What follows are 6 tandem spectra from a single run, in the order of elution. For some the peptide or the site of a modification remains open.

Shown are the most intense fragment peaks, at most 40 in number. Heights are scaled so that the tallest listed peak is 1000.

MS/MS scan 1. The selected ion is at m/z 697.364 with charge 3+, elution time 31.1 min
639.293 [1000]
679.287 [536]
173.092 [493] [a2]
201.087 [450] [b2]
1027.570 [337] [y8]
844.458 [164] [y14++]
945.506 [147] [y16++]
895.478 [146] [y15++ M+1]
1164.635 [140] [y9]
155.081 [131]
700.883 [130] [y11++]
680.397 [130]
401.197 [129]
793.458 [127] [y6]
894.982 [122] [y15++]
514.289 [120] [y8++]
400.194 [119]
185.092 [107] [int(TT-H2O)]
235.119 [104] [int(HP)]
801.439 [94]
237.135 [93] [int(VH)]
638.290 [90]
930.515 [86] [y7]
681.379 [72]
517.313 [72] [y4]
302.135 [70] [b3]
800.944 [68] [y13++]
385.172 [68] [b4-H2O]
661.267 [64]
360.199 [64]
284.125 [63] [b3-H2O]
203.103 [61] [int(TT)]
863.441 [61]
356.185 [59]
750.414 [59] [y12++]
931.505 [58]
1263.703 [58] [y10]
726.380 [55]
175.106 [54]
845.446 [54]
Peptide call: AETTSTVHVHPHLYGK[Carbamidomethyl]QK - 0.65; alternatively AETTSTVHVHPHLYGKQK[Carbamidomethyl] - 0.05

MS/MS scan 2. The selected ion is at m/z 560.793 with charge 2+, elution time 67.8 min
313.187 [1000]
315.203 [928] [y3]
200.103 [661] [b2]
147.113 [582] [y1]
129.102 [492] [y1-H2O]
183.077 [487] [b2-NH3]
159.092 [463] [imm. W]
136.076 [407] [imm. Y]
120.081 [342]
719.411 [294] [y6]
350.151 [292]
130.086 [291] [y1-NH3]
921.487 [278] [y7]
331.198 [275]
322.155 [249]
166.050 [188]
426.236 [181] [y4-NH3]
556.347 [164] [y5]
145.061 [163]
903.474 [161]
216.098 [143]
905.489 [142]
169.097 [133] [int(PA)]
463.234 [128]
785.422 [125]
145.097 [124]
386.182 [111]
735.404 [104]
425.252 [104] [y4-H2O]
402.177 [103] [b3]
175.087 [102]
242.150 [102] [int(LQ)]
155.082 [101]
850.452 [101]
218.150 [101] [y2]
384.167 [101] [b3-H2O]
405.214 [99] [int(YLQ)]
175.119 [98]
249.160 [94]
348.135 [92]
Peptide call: AQW[Oxidation]YLQPAK - 0.75

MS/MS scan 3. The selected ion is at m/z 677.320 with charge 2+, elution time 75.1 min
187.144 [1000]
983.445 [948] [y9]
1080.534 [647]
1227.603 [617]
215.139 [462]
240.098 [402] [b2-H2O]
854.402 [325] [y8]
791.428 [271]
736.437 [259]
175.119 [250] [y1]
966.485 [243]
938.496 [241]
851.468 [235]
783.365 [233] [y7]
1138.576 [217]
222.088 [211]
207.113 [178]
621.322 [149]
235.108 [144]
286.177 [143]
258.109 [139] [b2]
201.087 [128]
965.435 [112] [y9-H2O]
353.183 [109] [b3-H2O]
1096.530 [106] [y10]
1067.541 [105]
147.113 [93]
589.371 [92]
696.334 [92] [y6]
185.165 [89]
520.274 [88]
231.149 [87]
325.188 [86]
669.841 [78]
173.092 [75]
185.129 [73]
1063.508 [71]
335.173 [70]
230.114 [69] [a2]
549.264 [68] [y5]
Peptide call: [Acetyl]-NTIEASFSSAER - 0.85

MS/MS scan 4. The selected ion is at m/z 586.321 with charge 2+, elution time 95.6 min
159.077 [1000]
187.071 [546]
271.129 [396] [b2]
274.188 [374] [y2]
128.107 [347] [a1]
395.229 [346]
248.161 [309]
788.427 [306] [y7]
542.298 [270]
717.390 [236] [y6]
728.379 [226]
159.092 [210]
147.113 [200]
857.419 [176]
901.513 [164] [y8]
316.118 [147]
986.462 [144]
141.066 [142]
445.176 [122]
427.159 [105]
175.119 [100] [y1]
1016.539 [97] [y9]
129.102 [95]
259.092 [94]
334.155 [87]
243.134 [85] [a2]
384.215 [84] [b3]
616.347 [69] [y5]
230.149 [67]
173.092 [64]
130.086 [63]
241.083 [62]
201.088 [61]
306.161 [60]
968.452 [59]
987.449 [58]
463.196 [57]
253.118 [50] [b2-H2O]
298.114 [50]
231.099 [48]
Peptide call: [Acetyl]-LDLATNIDVR - 0.80

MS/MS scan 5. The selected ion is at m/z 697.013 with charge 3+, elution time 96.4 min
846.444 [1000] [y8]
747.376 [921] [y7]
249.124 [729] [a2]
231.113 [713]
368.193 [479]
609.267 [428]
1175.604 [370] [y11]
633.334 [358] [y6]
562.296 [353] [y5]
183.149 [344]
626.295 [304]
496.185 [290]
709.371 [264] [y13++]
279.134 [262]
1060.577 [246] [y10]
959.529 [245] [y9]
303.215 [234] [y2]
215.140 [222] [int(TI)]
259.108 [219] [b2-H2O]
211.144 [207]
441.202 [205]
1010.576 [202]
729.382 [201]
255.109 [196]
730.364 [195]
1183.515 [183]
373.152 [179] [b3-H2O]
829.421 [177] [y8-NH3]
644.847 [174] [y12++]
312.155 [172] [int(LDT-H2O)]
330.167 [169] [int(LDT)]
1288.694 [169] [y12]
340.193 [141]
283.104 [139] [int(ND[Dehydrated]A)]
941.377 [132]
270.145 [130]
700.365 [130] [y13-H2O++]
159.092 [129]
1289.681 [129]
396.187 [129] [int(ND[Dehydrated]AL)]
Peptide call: EFND[Dehydrated]ALELDTIVNASGDRK - 0.50; alternatively EFNDALE[Dehydrated]LDTIVNASGDRK - 0.30; alternatively E[Dehydrated]FNDALELDTIVNASGDRK - 0.10

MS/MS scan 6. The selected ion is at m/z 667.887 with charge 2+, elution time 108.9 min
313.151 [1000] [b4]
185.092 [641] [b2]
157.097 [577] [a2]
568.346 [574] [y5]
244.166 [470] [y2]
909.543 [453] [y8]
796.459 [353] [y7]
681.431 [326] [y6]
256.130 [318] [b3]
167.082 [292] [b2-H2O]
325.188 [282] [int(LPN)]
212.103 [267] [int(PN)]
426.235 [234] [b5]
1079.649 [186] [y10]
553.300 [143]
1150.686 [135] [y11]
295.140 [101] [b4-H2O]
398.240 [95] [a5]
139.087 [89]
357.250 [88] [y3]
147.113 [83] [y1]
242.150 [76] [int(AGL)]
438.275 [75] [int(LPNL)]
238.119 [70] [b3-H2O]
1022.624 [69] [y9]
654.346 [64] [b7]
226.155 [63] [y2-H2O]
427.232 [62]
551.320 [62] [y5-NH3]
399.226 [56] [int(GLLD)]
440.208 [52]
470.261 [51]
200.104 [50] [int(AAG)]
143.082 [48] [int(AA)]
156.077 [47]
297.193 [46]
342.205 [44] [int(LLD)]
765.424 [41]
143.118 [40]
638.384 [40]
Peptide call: [Acetyl]-AAAGLLDLPNLPK - 0.85

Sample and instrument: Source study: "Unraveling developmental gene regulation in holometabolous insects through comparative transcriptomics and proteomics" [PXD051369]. Sample organism: Bombyx mori. Experimental condition: material: whole animal; time: egg, freshly laid (white); stage: egg. Proteins were cut into peptides with trypsin. The instrument was Orbitrap Exploris 480, and the fragmentation method was HCD.